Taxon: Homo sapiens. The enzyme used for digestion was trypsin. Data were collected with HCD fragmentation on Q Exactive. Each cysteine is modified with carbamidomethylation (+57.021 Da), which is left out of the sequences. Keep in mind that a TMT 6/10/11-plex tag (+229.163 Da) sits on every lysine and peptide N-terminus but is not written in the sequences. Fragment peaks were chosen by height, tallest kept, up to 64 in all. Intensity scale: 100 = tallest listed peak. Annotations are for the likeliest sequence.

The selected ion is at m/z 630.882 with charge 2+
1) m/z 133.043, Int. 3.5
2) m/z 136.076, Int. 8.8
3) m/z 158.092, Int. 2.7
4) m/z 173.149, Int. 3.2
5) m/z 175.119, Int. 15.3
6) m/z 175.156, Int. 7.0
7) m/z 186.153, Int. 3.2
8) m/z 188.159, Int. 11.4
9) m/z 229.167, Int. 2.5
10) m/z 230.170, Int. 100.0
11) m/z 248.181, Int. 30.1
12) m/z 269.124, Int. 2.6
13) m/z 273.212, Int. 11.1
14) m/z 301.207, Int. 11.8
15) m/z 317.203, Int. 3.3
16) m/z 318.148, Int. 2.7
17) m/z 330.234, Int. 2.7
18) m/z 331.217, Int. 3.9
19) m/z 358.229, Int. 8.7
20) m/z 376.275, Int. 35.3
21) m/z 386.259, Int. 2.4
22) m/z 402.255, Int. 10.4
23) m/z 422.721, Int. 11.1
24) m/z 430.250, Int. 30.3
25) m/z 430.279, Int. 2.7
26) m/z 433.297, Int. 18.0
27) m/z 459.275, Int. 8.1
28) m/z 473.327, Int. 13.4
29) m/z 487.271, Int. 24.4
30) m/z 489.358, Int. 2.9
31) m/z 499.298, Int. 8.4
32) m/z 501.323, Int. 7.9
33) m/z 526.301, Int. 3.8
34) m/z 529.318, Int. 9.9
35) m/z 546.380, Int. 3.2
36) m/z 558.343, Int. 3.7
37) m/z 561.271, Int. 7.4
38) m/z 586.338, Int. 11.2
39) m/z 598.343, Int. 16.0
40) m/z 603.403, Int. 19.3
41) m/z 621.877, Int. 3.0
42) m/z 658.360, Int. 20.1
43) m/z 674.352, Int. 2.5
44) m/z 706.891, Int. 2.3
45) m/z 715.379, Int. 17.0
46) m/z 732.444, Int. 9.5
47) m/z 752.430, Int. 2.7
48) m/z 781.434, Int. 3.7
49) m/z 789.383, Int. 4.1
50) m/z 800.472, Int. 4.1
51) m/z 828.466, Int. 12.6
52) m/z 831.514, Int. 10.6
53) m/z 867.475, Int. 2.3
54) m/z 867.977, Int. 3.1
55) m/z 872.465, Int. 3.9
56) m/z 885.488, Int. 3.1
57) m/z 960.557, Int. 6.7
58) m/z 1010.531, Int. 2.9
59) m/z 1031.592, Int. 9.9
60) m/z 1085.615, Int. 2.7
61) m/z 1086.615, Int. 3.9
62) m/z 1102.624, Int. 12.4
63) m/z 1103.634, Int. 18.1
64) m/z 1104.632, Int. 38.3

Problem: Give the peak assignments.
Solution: {"y1 +K": 376.28, "y2 +G": 433.30, "y3 +L": 546.38, "y4 +G": 603.40, "y5 +E": 732.44, "y6 +V": 831.51, "y7 +E": 960.56, "b1 +A": 301.21, "b2 +E": 430.25, "b3 +V": 529.32, "b4 +E": 658.36, "b5 +G": 715.38, "b6 +L": 828.47, "b7 +G": 885.49, "b7-H2O": 867.48, "a1": 273.21, "a2": 402.26, "a3": 501.32, "a6": 800.47, "p-H2O++": 621.88, "intact tag": 230.17}

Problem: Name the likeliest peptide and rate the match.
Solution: AEVEGLGK
Conf.: very high
Alternatives: none close

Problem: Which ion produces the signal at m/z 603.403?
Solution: That peak, m/z 603.403, is y4: the last 4 residues (GLGK), charge 1+.